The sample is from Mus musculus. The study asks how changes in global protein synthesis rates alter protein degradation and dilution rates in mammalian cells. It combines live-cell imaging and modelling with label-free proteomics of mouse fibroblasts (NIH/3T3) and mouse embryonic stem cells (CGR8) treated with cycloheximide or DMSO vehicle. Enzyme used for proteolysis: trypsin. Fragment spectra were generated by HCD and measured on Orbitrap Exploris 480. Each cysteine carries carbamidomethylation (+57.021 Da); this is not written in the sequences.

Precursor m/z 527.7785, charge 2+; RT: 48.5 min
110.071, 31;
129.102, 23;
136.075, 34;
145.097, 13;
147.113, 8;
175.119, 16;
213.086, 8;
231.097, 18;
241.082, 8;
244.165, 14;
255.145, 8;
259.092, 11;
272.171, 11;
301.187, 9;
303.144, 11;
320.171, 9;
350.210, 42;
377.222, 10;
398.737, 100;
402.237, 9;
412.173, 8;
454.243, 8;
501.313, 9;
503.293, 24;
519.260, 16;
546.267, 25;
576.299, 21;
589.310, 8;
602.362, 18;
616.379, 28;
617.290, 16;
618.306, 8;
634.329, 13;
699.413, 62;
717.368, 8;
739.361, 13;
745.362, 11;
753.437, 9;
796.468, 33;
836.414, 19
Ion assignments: y1 +R (175.119); y2 +P (272.171); y4 +TK (501.313); y5 +T (602.362); y6 +P (699.413); y6(2+) (350.210); y7 +P (796.468); y7(2+) (398.737); b2 +EE (259.092); y2-17 (255.145); b2-18 (241.082); a2 (231.097); precursor-17(2+) (519.260)
Potential peptides:
1. EEPPTTKPR [0.99]
Chemical formula: C45H75N13O16 | Precursor mass error: -2.9 ppm | Explained intensity: 47% | Backbone bonds with an ion: 6 of 8 | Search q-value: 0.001 | Protein match: Ras-related protein Rab-32 (Rab32, Q9CZE3) | Protein's organism: Mus musculus | Measured neutral mass: 1053.542 Da | Specificity: one end was not made by the enzyme